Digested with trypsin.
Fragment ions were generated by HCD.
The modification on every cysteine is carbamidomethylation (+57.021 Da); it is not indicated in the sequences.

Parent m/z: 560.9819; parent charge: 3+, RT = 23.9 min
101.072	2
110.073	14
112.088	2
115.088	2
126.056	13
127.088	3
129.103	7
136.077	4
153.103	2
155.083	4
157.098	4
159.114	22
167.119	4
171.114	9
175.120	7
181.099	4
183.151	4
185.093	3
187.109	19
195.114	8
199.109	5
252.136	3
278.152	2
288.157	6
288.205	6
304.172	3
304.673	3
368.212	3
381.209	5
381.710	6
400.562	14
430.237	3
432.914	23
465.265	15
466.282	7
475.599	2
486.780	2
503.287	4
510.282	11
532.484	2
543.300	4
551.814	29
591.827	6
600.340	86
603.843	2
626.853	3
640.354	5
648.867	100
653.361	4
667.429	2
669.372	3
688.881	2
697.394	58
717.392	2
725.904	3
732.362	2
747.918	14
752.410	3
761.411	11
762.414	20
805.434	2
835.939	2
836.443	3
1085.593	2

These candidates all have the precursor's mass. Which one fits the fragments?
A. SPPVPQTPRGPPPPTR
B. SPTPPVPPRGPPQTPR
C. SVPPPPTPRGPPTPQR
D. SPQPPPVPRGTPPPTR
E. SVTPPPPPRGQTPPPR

E, i.e. SVTPPPPPRGQTPPPR.

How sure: almost certain
Peak identities: immonium Q (101.072) | immonium R-NH3 (112.088) | a2 (159.114) | internal PP-CO (167.119) | internal TP-CO (171.114) | y1 (175.120) | internal TP-H2O (181.099) | b2 (187.109) | internal PP (195.114) | internal TP (199.109) | b3 (288.157) | b9^2 (465.265) | y4 (466.282) | y9^2 (503.287) | y10-NH3^2 (543.300) | y10^2 (551.814) | y11-NH3^2 (591.827) | y11^2 (600.340) | y12-NH3^2 (640.354) | y12^2 (648.867) | y13-NH3^2 (688.881) | y13^2 (697.394) | y14^2 (747.918) | y7 (752.410) | y10-NH3 (1085.593)